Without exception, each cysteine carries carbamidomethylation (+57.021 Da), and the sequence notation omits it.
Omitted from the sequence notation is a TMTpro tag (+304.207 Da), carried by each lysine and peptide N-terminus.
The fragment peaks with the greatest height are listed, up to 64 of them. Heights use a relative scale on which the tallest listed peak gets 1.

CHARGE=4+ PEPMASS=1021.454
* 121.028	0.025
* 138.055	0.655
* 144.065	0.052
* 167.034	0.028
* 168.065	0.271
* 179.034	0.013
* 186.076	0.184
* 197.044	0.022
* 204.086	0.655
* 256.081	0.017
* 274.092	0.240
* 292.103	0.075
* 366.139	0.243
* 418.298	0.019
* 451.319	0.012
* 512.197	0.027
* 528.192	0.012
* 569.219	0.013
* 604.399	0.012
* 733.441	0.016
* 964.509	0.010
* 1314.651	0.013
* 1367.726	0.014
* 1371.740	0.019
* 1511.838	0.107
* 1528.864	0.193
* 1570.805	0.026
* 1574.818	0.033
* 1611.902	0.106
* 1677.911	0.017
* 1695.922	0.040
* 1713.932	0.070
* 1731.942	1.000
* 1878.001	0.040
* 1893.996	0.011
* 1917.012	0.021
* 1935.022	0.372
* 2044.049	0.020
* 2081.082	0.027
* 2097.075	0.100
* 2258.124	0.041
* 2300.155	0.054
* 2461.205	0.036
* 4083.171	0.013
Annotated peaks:
451.319,y1
418.298,b1
604.399,b3
733.441,b4
964.509,b6
138.055,ox HexNAc fragment
144.065,ox HexNAc fragment
168.065,ox HexNAc-2H2O
186.076,ox HexNAc-H2O
204.086,ox HexNAc
274.092,ox NeuAc-H2O
292.103,ox NeuAc
366.139,ox HexHexNAc
512.197,ox HexHexNAcFuc
528.192,ox Hex2HexNAc
1528.864,Y0
1731.942,Y1
1878.001,Y1+Fuc
1935.022,Y2
2081.082,Y2+Fuc
2097.075,Y3
First choice: LSVECAN[+2553.9097]K - very likely, 90%
Mods: an N-glycan of composition HexNAc5Hex5Fuc1NeuAc2 on N7
Molecular formula: C151[13C]14H274N20[15N]4O90S
Monoisotopic mass: 4081.7673 Da
Share of listed intensity explained: 85%
Organism: Rattus norvegicus
Measured neutral mass: 4081.787 Da

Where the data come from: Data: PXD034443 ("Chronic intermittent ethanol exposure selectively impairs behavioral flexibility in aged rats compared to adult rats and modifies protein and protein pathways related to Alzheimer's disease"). The biological source of the sample is Rattus norvegicus. Conditions of this sample: material: hippocampus; time: aged (70 weeks old at start); tmt mix: ethanol gavage and water gavage rats; fraction: 24. Peptides were produced with trypsin as the protease. Data were collected on Q Exactive HF.